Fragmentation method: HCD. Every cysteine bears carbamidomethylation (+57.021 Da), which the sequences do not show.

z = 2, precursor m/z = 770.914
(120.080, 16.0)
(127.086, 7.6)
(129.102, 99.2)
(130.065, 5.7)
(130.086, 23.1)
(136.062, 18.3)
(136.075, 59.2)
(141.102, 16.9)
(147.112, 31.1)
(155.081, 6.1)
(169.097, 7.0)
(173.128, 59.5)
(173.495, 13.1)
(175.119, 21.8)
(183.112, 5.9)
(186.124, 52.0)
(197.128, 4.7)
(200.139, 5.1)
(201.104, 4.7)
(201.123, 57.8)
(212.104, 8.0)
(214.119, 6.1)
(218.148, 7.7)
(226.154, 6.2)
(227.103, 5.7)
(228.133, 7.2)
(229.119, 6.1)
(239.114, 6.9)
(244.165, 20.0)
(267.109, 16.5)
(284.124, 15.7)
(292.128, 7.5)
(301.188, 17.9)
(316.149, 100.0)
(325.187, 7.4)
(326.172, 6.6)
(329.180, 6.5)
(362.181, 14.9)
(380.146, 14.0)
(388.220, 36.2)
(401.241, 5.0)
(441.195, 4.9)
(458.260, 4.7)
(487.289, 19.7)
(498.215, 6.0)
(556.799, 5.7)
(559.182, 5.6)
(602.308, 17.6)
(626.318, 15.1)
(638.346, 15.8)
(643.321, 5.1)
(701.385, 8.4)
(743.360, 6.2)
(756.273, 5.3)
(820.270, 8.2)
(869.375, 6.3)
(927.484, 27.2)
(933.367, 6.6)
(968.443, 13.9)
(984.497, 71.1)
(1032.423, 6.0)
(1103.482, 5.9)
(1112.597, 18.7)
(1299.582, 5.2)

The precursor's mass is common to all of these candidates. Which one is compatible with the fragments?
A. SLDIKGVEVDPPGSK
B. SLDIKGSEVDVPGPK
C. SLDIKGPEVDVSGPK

Answer: C
b and y ions with a match: 8 for A, 10 for B and 13 for C.

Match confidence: confident
Marked peaks:
m/z 127.09: GP-28 internal
m/z 129.10: y1-18
m/z 130.09: y1-17
m/z 147.11: y1
m/z 155.08: GP internal
m/z 173.13: a2
m/z 183.11: b2-18
m/z 186.12: KG internal
m/z 201.12: b2
m/z 226.15: y2-18
m/z 227.10: PE internal
m/z 229.12: LD internal
m/z 244.17: y2
m/z 284.12: GPE internal
m/z 301.19: y3
m/z 316.15: b3
m/z 326.17: PEV internal
m/z 388.22: y4
m/z 441.20: PEVD internal
m/z 487.29: y5
m/z 556.80: y11^2
m/z 602.31: y6
m/z 701.39: y7
m/z 927.48: y9
m/z 984.50: y10
m/z 1112.60: y11